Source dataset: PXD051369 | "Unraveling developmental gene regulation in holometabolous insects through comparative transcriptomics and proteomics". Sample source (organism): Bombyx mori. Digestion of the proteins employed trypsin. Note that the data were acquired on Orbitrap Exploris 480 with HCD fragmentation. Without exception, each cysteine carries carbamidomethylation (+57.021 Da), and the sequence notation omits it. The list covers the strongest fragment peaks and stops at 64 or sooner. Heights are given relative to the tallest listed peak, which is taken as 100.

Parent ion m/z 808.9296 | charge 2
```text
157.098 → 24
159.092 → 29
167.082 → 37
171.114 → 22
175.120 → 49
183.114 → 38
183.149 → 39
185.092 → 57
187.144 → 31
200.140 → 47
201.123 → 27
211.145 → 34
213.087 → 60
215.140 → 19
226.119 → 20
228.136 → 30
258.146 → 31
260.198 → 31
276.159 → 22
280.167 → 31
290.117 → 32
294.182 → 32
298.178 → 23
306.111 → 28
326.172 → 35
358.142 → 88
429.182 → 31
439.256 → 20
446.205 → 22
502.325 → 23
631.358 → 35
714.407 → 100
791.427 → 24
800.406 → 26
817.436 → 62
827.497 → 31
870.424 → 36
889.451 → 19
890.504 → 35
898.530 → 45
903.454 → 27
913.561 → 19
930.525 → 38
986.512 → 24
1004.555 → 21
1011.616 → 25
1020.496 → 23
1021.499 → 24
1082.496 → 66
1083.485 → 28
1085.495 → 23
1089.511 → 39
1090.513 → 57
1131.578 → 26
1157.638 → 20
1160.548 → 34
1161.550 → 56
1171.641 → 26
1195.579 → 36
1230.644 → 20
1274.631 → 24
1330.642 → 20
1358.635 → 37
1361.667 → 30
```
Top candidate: QVM[Oxidation]ACLALPDLIEK
Certainty: probable, 90%
Mods: oxidation on M3
Elemental formula: C70H121N17O22S2
Theoretical neutral mass: 1615.8314 Da
Precursor error: +8.2 ppm
Backbone bonds with an ion: 8 of 13
From protein: alanine transaminase (A0A8R2LY49)
Position in protein: 105-118
Measured neutral mass: 1615.845 Da
Stretches of unproven order: Q1-V2, M3-A4, P9-D10, E13-K14
Fragment matches:
```text
157.098 → 24 <none>
159.092 → 29 <none>
167.082 → 37 <none>
171.114 → 22 <none>
175.120 → 49 <none>
183.114 → 38 <none>
183.149 → 39 <none>
185.092 → 57 <none>
187.144 → 31 <none>
200.140 → 47 <a2>
201.123 → 27 <none>
211.145 → 34 <none>
213.087 → 60 <none>
215.140 → 19 <none>
226.119 → 20 <none>
228.136 → 30 <b2>
258.146 → 31 <y2-H2O>
260.198 → 31 <none>
276.159 → 22 <y2>
280.167 → 31 <none>
290.117 → 32 <none>
294.182 → 32 <none>
298.178 → 23 <none>
306.111 → 28 <none>
326.172 → 35 <int LPD>
358.142 → 88 <b3-NH3>
429.182 → 31 <b4-NH3>
439.256 → 20 <int LPDL>
446.205 → 22 <b4>
502.325 → 23 <y4>
631.358 → 35 <none>
714.407 → 100 <y6>
791.427 → 24 <none>
800.406 → 26 <precursor-NH3++>
817.436 → 62 <none>
827.497 → 31 <y7>
870.424 → 36 <none>
889.451 → 19 <none>
890.504 → 35 <none>
898.530 → 45 <y8>
903.454 → 27 <b8>
913.561 → 19 <none>
930.525 → 38 <none>
986.512 → 24 <none>
1004.555 → 21 <none>
1011.616 → 25 <y9>
1020.496 → 23 <none>
1021.499 → 24 <none>
1082.496 → 66 <none>
1083.485 → 28 <none>
1085.495 → 23 <none>
1089.511 → 39 <none>
1090.513 → 57 <none>
1131.578 → 26 <none>
1157.638 → 20 <none>
1160.548 → 34 <none>
1161.550 → 56 <none>
1171.641 → 26 <y10>
1195.579 → 36 <none>
1230.644 → 20 <none>
1274.631 → 24 <none>
1330.642 → 20 <none>
1358.635 → 37 <none>
1361.667 → 30 <none>
```